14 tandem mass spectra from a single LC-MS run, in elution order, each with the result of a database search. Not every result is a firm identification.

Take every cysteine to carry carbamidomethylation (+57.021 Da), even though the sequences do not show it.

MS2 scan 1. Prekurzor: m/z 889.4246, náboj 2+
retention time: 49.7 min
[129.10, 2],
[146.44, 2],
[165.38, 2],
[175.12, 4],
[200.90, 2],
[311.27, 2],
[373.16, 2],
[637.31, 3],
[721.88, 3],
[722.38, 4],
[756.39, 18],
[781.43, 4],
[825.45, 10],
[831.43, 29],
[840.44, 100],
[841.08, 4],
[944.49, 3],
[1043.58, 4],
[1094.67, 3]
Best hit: unidentified

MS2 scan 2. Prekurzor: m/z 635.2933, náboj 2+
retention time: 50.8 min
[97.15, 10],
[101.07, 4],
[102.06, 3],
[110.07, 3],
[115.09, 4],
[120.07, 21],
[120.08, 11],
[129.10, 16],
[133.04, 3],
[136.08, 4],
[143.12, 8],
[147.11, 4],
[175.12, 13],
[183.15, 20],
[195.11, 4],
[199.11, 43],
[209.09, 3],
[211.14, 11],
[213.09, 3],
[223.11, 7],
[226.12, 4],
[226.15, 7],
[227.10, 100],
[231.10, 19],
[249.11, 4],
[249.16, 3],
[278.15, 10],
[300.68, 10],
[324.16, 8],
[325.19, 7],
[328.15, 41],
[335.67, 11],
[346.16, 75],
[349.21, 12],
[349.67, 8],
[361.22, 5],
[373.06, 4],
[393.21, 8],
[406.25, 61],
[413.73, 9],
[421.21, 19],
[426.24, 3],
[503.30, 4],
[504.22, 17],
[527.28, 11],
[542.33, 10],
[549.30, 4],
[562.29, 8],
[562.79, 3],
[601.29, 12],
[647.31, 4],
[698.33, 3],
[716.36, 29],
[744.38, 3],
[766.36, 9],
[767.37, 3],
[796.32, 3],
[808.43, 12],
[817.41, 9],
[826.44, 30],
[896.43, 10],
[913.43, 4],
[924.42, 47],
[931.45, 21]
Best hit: unassigned

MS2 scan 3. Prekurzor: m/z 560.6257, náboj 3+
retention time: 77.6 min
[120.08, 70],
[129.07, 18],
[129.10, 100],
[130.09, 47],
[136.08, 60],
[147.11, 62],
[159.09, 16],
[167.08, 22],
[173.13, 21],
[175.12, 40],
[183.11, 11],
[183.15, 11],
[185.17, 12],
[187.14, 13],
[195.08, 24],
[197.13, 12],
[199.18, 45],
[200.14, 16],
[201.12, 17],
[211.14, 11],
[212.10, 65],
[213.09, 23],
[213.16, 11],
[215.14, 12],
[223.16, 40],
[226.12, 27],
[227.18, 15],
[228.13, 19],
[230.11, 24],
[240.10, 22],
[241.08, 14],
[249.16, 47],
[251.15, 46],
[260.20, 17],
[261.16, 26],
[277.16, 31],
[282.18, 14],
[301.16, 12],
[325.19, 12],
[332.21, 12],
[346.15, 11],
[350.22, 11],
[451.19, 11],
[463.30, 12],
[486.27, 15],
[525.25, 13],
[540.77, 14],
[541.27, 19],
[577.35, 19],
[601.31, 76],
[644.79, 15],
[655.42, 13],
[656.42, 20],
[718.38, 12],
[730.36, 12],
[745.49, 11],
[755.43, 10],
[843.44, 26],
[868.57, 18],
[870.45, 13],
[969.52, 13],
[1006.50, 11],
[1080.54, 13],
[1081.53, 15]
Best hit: not identified

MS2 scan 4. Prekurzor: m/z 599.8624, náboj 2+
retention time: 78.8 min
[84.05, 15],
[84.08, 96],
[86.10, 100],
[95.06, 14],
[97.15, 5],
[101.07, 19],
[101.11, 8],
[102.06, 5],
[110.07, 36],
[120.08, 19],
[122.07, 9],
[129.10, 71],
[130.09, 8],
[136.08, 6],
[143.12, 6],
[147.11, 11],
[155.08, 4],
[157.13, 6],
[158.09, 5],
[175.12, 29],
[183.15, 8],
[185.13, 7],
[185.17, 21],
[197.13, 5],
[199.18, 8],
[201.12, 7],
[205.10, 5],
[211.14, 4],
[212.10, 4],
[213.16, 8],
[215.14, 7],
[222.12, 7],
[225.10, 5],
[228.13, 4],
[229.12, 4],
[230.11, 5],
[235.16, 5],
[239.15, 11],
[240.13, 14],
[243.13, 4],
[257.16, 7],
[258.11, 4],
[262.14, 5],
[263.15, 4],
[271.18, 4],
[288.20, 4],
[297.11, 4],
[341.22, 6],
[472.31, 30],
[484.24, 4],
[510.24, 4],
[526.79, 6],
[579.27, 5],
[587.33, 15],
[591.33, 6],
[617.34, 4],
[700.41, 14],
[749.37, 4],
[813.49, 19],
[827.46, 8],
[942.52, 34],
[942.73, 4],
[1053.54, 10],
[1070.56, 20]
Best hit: unidentified

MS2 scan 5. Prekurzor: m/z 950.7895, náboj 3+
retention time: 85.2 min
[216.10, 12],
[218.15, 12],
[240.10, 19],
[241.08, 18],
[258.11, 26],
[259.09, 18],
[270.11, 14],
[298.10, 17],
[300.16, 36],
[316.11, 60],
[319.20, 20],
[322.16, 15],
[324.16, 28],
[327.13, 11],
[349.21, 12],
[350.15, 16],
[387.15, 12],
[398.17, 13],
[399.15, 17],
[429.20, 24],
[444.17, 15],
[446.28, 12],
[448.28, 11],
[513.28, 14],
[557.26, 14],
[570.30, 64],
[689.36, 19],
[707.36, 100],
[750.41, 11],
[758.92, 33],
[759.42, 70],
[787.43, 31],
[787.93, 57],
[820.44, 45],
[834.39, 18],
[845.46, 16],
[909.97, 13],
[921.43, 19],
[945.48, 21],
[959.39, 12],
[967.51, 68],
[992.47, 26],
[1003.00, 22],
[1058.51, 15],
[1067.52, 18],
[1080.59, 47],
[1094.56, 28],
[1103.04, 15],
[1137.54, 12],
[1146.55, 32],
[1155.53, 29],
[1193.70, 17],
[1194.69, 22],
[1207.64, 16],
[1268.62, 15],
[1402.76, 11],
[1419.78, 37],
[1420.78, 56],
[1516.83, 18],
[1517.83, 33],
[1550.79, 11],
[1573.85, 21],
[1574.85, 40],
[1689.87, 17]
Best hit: unassigned

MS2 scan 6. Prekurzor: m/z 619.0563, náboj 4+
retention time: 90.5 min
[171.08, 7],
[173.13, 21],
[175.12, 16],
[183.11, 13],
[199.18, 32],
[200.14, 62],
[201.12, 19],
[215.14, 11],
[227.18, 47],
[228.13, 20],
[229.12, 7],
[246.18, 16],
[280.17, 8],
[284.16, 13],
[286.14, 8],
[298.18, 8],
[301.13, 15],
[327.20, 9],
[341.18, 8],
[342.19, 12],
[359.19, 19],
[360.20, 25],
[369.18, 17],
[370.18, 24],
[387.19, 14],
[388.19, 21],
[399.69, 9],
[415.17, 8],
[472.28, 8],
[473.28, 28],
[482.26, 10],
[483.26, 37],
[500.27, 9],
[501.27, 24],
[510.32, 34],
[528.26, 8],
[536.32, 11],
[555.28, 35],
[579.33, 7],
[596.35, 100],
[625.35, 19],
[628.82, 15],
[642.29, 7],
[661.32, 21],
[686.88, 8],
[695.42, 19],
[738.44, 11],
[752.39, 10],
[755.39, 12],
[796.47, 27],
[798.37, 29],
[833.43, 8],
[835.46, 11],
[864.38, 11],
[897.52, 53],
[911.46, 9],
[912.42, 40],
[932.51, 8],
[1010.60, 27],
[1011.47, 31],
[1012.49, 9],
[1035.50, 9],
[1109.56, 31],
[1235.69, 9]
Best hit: no reliable match

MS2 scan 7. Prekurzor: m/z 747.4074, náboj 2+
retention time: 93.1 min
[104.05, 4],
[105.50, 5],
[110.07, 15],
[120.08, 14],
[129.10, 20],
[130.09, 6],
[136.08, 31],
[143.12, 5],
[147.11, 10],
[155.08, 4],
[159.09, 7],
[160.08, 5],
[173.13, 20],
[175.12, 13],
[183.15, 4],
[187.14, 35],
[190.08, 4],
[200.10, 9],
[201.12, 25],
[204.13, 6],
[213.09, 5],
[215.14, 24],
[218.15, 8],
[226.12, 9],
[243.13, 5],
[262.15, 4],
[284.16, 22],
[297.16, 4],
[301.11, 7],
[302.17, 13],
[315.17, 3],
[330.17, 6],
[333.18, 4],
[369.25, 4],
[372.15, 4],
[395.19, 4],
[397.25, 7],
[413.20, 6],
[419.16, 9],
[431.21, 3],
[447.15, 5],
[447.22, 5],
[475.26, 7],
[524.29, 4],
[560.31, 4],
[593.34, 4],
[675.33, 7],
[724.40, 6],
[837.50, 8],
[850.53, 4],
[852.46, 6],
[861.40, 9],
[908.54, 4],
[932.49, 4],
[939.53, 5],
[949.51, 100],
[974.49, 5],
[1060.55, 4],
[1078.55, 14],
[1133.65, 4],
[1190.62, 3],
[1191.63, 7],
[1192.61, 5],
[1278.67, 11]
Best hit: unknown

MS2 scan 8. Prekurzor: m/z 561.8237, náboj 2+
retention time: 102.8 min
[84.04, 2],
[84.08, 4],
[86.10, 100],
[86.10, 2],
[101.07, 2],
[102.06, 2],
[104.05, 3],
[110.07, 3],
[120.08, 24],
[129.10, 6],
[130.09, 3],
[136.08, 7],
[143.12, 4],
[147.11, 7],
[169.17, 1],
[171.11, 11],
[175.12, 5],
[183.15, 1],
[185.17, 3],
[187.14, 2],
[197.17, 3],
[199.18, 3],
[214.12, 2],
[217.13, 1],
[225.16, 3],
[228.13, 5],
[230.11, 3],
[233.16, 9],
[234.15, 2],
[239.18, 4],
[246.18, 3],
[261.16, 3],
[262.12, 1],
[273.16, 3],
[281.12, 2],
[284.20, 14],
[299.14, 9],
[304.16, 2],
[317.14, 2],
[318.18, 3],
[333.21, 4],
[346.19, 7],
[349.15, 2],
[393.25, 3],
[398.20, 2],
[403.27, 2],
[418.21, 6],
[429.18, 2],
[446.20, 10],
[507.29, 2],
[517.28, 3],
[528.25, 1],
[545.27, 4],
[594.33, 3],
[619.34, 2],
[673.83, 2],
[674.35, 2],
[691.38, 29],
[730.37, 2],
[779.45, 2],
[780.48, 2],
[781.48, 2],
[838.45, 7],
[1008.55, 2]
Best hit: none found

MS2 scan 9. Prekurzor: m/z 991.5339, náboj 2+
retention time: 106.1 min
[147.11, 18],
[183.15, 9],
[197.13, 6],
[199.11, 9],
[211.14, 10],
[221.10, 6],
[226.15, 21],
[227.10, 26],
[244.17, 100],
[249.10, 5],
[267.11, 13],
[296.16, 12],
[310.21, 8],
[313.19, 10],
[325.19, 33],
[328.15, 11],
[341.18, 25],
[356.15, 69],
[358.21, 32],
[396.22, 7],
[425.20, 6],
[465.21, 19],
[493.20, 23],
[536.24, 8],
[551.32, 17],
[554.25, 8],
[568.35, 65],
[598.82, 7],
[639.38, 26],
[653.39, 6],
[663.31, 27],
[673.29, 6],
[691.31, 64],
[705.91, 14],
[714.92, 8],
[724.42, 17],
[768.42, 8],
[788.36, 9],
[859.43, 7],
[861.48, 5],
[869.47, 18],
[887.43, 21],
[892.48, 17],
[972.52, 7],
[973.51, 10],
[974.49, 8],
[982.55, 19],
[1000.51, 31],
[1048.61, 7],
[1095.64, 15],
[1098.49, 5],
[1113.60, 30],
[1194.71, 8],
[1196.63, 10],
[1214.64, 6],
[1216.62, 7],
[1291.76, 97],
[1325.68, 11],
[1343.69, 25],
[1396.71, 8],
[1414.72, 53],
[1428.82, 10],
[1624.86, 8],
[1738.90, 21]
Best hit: none found

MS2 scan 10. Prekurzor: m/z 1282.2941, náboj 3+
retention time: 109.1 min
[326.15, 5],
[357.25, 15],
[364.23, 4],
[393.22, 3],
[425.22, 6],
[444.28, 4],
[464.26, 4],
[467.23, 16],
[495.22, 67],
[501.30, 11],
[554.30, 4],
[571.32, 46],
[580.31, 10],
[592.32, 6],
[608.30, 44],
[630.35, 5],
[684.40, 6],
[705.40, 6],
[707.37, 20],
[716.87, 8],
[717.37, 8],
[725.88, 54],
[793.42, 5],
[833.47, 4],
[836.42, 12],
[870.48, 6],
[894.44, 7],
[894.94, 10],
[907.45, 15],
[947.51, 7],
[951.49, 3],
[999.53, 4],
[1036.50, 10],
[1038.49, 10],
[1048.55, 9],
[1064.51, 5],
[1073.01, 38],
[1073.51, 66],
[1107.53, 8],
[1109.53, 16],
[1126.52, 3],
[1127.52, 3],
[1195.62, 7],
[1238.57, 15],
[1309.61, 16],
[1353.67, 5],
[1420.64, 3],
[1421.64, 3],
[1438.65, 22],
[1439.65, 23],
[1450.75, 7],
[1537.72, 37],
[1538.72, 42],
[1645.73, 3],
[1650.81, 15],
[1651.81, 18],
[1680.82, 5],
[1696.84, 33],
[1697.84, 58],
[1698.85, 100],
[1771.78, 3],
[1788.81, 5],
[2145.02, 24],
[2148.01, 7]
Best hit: none found

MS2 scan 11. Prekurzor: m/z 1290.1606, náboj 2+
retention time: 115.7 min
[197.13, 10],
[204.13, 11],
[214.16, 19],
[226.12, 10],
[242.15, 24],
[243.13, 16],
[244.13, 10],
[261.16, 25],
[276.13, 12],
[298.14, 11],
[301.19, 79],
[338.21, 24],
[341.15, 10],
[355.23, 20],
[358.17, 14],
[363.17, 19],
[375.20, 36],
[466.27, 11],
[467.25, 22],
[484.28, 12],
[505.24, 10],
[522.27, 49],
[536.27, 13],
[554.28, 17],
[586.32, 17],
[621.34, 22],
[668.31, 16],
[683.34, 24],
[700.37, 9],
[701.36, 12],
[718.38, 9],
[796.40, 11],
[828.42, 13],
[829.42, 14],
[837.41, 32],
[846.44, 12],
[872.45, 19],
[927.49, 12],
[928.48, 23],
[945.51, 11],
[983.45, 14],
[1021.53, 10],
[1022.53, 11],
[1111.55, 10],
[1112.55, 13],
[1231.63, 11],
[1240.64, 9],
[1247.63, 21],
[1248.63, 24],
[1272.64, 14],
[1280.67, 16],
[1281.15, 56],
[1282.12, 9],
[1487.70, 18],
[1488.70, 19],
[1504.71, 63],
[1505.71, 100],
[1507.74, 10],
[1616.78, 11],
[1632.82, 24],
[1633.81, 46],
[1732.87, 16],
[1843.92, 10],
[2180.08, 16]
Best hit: no reliable match

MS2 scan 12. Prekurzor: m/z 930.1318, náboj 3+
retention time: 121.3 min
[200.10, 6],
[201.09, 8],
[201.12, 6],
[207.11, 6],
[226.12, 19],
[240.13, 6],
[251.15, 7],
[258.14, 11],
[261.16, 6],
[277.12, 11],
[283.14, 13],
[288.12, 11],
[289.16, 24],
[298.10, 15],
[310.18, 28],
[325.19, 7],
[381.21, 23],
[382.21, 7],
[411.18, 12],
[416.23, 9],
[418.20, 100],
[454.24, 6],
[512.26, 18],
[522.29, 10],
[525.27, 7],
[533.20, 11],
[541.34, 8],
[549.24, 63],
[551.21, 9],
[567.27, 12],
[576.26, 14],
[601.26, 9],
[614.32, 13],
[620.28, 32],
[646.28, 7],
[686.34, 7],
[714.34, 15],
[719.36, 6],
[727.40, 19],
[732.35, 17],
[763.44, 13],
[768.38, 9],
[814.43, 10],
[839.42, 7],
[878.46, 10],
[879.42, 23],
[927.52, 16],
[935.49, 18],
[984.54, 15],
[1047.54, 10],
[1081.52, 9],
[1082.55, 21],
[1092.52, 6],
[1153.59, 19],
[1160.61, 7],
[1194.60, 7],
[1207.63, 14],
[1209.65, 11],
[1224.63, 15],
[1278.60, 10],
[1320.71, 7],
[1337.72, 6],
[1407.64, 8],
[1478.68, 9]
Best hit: unknown

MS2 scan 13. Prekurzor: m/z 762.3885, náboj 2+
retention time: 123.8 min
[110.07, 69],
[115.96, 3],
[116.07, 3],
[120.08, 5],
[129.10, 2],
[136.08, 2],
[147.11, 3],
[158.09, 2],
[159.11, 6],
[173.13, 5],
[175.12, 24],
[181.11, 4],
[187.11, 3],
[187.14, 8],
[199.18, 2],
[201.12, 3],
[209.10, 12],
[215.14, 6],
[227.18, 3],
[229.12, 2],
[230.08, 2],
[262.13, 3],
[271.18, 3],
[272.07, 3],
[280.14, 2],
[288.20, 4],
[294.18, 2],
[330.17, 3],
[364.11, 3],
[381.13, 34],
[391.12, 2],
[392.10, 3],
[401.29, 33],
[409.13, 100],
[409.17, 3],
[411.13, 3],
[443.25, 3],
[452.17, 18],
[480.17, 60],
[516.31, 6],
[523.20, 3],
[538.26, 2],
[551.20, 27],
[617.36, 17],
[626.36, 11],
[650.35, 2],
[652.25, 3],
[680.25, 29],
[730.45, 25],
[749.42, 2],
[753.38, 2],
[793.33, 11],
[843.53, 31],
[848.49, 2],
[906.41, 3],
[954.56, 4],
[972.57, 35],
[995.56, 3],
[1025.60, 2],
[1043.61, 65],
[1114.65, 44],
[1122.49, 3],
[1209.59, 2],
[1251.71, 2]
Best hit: unidentified

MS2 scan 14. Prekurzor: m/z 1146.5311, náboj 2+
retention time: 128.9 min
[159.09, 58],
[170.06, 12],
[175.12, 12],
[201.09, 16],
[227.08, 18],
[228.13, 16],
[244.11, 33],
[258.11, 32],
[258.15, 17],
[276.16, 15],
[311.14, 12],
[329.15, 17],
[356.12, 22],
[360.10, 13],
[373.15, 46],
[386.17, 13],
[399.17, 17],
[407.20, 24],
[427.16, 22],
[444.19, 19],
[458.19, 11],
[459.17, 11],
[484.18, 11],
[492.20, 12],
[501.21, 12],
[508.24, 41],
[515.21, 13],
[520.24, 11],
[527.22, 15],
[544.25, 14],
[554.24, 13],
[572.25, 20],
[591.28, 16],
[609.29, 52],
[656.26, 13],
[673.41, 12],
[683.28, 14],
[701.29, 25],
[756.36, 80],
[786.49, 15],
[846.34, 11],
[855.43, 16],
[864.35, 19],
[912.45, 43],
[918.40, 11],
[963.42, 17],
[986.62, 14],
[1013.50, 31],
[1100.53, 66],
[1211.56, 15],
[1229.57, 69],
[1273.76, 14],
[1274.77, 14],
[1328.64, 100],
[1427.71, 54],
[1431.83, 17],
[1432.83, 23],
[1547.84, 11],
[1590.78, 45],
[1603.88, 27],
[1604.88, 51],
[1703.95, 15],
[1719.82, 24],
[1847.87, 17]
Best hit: no confident match
Several fragments fit a peptide of similar m/z: WGEAGAEYVVESTGVFTTMEK, charge 2, m/z 1146.03; its peaks: 244.11 -> b(2), 276.16 -> y(2), 373.15 -> b(3), 407.20 -> y(3), 444.19 -> b(4), 501.21 -> b(5), 508.24 -> y(4), 572.25 -> b(6), 609.29 -> y(5), 701.29 -> b(7), 756.36 -> y(6), 855.43 -> y(7), 864.35 -> b(8), 912.45 -> y(8), 963.42 -> b(9), 1013.50 -> y(9), 1100.53 -> y(10), 1229.57 -> y(11), 1328.64 -> y(12), 1427.71 -> y(13), 1590.78 -> y(14), 1719.82 -> y(15), 1847.87 -> y(17)

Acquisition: The sample derives from Mus musculus. Sample details: genotype: wild type. The peptides result from digestion with trypsin. Peptides were fragmented with HCD.